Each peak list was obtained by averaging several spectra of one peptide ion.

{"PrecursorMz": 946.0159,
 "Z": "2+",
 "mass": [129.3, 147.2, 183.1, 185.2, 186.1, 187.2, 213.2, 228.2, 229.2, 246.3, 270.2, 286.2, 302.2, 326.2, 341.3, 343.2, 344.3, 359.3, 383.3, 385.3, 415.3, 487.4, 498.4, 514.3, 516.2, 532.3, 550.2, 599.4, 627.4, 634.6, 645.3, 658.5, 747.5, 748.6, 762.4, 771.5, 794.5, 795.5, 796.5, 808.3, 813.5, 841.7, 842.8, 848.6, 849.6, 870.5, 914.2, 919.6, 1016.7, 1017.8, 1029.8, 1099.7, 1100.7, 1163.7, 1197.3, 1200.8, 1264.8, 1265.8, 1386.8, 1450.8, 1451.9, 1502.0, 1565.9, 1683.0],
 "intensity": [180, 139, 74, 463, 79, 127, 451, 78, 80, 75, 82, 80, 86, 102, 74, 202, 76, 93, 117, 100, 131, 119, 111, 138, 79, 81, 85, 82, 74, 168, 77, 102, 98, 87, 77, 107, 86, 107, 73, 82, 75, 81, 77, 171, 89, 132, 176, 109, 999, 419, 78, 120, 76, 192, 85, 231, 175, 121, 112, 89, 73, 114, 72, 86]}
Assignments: y1 +K 147.2, y2 +V 246.3, y3 +L 359.3, y4 +Q 487.4, y5 +F 634.6, y6 +L 747.5, y7 +T 848.6, y8 +A 919.6, y9 +P 1016.7, y10 +M[Oxidation] 1163.7, y11 +T 1264.8, y13 +GE 1450.8, y14 +D 1565.9, b2 +LV 213.2, b3 +I 326.2, b5 +DG 498.4, b6 +E 627.4, y2-H2O 228.2, y2-NH3 229.2, y3-H2O 341.3, b13-H2O 1386.8, a2 185.2, a6 599.4, y7 iso1 849.6, y9 iso1 1017.8, y11 iso1 1265.8, y13 iso1 1451.9
Top hit: LVIDGETM[Oxidation]PATLFQLVK
Assignment confidence: 0.99
PTMs: oxidation on M8; Elemental formula: C86H143N19O26S; Theoretical neutral mass: 1890.0172 Da; Matched intensity: 56%; Bond coverage: 15 of 16; Order taken from the database: L1-V2

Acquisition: Sampled organism(s): Zea mays. Fragmentation used: HCD. MS2 resolution: low (0.5 m/z tolerance).